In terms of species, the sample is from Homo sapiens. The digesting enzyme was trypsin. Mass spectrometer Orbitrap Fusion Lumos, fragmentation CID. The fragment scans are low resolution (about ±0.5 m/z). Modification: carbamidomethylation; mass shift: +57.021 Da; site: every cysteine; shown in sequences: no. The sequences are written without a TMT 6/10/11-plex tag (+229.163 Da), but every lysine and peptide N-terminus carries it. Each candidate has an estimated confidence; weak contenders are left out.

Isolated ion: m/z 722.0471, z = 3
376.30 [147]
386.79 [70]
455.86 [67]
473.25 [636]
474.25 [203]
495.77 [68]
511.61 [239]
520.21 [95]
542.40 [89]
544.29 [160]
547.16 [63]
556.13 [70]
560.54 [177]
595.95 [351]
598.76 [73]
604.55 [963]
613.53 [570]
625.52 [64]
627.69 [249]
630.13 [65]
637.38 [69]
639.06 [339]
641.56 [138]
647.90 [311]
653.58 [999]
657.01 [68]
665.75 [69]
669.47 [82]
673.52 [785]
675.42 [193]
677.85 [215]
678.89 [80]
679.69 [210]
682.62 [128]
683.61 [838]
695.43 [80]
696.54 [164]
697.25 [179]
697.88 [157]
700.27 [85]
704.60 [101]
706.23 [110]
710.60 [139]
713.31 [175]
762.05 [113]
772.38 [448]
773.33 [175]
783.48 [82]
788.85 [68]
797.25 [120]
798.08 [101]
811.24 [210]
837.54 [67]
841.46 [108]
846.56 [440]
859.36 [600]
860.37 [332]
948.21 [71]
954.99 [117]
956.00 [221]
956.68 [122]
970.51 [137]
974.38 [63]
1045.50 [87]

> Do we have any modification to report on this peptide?
Yep: phosphorylation on S4.

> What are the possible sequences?
RRPS(+79.97)ALEADSPMAPK, strong, 90%; or RRPSALEADS(+79.97)PMAPK, very weak, 5%

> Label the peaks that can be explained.
y1 = 376.30, y5²⁺ = 386.79, y2 = 473.25, y2 iso1 = 474.25, b6²⁺ = 495.77, b2 = 542.40, y3 = 544.29, b8-H3PO4²⁺ = 547.16, b7²⁺ = 560.54, b8²⁺ = 595.95, b9-H3PO4²⁺ = 604.55, b10-H3PO4²⁺ = 647.90, b9²⁺ = 653.58, y4 = 675.42, y11²⁺ = 679.69, b10²⁺ = 697.25, b12-H3PO4²⁺ = 762.05, y5 = 772.38, y5 iso1 = 773.33, b13-H2O²⁺ = 837.54, b13²⁺ = 846.56, y6 = 859.36, y6 iso1 = 860.37, y7 = 974.38, y8 = 1045.50

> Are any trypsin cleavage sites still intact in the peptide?
The missed-cleavage count is 1, with no cut after R1.